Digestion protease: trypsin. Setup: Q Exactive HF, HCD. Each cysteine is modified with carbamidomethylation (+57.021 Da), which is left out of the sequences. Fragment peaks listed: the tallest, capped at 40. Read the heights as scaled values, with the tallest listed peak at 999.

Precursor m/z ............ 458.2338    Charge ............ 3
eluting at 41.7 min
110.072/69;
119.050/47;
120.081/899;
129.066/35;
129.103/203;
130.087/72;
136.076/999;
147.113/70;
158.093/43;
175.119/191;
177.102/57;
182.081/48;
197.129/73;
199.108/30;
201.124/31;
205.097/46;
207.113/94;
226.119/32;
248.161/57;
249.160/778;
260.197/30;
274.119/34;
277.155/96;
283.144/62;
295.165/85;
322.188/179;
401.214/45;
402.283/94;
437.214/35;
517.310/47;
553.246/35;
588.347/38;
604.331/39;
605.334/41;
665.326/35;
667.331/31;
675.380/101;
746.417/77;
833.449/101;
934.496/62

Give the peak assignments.
175.12 y1 +R | 402.28 y3 +KV | 517.31 y4 +D | 588.35 y5 +A | 675.38 y6 +S | 746.42 y7 +A | 833.45 y8 +S | 934.50 y9 +T | 205.10 b2 +FG | 158.09 y1-NH3 | 274.12 b3-H2O | 177.10 a2 | 120.08 immonium F

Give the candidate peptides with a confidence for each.
FGSFTSASADKVR (secure, 99%)

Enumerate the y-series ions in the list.
y1, y3, y4, y5, y6, y7, y8 and y9.

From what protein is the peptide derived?
Anaphase-promoting complex subunit 4 (Anapc4, Q91W96), residues 620 to 632.

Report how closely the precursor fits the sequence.
The expected m/z is 458.2334, making the error +0.9 ppm.